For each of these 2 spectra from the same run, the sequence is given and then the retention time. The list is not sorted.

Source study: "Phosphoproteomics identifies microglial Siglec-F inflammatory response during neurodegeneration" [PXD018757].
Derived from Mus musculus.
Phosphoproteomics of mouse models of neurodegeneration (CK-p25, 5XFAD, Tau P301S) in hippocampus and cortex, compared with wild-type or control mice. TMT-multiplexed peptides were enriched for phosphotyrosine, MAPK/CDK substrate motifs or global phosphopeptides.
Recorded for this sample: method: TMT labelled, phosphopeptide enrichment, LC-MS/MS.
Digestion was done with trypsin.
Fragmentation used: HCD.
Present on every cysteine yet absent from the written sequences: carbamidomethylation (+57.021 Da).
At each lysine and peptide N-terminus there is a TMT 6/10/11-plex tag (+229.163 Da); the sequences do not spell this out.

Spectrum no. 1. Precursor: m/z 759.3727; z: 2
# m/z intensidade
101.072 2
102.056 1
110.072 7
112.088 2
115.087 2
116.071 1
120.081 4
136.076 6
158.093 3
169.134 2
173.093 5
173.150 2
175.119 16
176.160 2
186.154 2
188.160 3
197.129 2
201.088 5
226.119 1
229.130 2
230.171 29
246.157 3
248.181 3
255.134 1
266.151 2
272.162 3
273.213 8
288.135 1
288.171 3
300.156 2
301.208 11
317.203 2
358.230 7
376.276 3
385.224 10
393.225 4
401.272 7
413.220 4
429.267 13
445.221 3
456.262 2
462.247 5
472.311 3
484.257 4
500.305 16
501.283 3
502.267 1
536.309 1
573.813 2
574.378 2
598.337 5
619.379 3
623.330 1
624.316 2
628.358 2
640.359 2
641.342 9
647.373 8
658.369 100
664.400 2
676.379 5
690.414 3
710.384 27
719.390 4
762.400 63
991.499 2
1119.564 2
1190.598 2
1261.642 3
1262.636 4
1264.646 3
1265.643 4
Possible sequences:
1. AGAAFDPVS(+79.97)FAR, 99%
Matched peaks:
* 112.088 = imm. R-NH3
* 120.081 = imm. F
* 158.093 = y1-NH3
* 169.134 = int. PV-CO
* 175.119 = y1
* 197.129 = int. PV
* 229.130 = y2-NH3
* 230.171 = intact tag
* 246.157 = y2
* 273.213 = a1
* 301.208 = b1
* 358.230 = b2
* 393.225 = y3
* 401.272 = a3
* 429.267 = b3
* 462.247 = y4-H3PO4
* 472.311 = a4
* 500.305 = b4
* 619.379 = a5
* 647.373 = b5
* 658.369 = y6-H3PO4
* 710.384 = prec-H3PO4^2
* 762.400 = b6
* 991.499 = y9-H3PO4
* 1119.564 = y11-H3PO4
Recorded at 105.6 min

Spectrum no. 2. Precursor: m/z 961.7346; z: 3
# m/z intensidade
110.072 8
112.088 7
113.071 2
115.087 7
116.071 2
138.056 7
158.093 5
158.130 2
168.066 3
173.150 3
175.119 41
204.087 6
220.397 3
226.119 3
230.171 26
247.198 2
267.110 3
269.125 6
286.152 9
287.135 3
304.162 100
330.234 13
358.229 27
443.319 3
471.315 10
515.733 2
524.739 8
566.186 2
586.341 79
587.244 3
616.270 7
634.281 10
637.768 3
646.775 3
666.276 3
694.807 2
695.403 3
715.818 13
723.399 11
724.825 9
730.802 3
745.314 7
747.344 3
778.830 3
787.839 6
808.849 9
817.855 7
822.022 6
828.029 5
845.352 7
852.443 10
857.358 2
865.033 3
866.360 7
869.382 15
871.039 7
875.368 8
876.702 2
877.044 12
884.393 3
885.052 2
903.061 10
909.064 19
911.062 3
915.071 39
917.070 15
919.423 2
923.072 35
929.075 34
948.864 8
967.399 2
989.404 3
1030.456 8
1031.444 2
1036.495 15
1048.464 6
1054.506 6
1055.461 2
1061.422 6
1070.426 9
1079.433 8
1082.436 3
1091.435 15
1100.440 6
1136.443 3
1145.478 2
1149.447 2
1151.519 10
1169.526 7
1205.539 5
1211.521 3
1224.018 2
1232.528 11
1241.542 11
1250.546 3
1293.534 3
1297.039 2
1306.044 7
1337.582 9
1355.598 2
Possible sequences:
1. QLDHES(+79.97)DDADREDEERSQDER, 98%
Matched peaks:
* 110.072 = imm. H
* 112.088 = imm. R-NH3
* 158.093 = y1-NH3
* 175.119 = y1
* 230.171 = intact tag
* 267.110 = int. HE
* 286.152 = y2-H2O
* 287.135 = y2-NH3
* 304.162 = y2
* 330.234 = a1
* 358.229 = b1
* 443.319 = a2
* 471.315 = b2
* 515.733 = y8-H2O^2
* 524.739 = y8^2
* 586.341 = b3
* 616.270 = y5-H2O
* 634.281 = y5
* 637.768 = y10-H2O^2
* 646.775 = y10^2
* 695.403 = a4
* 715.818 = y11-H2O^2
* 723.399 = b4
* 724.825 = y11^2
* 747.344 = b11-H3PO4^2
* 808.849 = y13-H2O^2
* 817.855 = y13^2
* 852.443 = b5
* 866.360 = y14-H2O^2
* 869.382 = b13-H3PO4^2
* 875.368 = y14^2
* 919.423 = y7
* 929.075 = prec-H3PO4^3
* 967.399 = y16-H3PO4^2
* 1030.456 = y8-H2O
* 1031.444 = y8-NH3
* 1036.495 = b7-H3PO4
* 1048.464 = y8
* 1100.440 = y18-H3PO4^2
* 1145.478 = y9-H2O
* 1151.519 = b8-H3PO4
* 1241.542 = b19-H3PO4^2
* 1306.044 = b20-H3PO4^2
* 1337.582 = b10-H3PO4
Recorded at 38.8 min